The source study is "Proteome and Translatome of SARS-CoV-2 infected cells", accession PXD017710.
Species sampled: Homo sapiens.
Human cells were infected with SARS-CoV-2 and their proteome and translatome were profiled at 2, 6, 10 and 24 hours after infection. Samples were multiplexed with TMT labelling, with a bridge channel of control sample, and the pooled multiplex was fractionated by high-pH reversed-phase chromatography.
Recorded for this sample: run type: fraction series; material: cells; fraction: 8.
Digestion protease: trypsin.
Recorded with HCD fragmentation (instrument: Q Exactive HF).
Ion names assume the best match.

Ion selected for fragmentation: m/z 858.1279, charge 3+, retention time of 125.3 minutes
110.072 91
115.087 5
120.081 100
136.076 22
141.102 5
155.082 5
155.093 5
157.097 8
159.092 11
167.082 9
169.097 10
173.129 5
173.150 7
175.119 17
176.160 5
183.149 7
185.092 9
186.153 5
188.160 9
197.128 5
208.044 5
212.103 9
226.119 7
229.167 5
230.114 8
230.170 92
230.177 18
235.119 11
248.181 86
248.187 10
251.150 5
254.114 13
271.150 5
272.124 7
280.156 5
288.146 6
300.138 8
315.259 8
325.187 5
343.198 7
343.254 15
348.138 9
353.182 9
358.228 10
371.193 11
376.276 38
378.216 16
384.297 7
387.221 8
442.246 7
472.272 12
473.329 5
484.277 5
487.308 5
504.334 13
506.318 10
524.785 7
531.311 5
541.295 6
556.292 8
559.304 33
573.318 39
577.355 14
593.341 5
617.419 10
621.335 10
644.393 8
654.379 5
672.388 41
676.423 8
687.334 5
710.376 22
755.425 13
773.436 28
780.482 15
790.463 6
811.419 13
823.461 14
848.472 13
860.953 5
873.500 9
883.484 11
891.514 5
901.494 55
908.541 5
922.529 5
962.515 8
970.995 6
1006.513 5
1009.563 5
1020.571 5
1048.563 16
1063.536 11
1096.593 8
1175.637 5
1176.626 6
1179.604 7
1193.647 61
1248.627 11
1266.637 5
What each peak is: y1 175.119, y5 573.318, y6 710.376, y7 823.461, y8 922.529, y9 1009.563, y10 1096.593, y11 1193.647, b1 358.228, b2 472.272, b3 559.304, b4 672.388, b5 773.436, b6 901.494, b7 1048.563, b8 1179.604, b9 1266.637, y5-17 556.292, y11-18 1175.637, y11-17 1176.626, b3-18 541.295, b4-18 654.379, b5-18 755.425, b6-18 883.484, b9-18 1248.627, a3 531.311, a4 644.393, a6 873.500, a7 1020.571, internal PA-28 141.102, internal PS-28 157.097, internal PS-18 167.082, internal PA 169.097, internal PS 185.092, internal TQ-18 212.103, internal TQ 230.114, internal HP 235.119, internal IH 251.150, internal PSS-18 254.114, internal PSS 272.124, internal PAM 300.138, internal LTQ-18 325.187, internal LTQ 343.198, internal PSSV 371.193, internal SSVI 387.221, internal PSSVI 484.277, internal PSSVIH 621.335, imm(H) 110.072, imm(F) 120.081, cleaved tag 230.170
Likeliest peptide: (+229.16)-QNSLTQFMSIPSSVIHPAMVR
Chance of being right: 0.99
Monoisotopic mass: 2571.3504 Da
Mass error: +4.4 ppm
Explained intensity: 63%
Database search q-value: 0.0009
Order taken from the database: P17-V20